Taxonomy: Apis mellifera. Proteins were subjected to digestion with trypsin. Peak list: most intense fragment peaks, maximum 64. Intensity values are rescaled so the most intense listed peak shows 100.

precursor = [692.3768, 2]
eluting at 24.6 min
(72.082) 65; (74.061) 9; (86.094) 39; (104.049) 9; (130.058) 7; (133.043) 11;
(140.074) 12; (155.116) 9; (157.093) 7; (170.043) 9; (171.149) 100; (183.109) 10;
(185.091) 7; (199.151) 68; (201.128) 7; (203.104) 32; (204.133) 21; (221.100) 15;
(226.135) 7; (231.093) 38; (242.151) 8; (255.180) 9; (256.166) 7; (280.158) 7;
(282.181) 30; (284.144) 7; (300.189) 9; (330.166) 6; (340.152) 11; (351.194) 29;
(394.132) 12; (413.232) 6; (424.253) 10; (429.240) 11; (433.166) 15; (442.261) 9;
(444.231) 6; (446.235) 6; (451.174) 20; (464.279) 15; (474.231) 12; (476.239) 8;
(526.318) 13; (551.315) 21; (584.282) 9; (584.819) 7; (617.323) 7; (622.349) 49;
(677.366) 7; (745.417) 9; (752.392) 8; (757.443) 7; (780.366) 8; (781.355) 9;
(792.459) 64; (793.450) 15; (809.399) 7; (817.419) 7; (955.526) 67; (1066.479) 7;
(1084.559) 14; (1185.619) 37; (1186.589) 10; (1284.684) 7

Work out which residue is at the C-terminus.
Lysine [K].

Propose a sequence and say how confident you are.
VVTEYGIASLFGK (0.99)

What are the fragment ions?
204.133 [y2], 351.194 [y3], 464.279 [y4], 551.315 [y5], 622.349 [y6], 792.459 [y8], 955.526 [y9], 1084.559 [y10], 1185.619 [y11], 1284.684 [y12], 300.189 [b3], 429.240 [b4], 282.181 [b3-H2O], 171.149 [a2], 203.104 [int(TE-CO)], 231.093 [int(TE)], 242.151 [int(GIA)], 330.166 [int(VTE)], 451.174 [int(TEYG)], 72.082 [imm V], 74.061 [imm T], 86.094 [imm L/I], 793.450 [y8 iso1]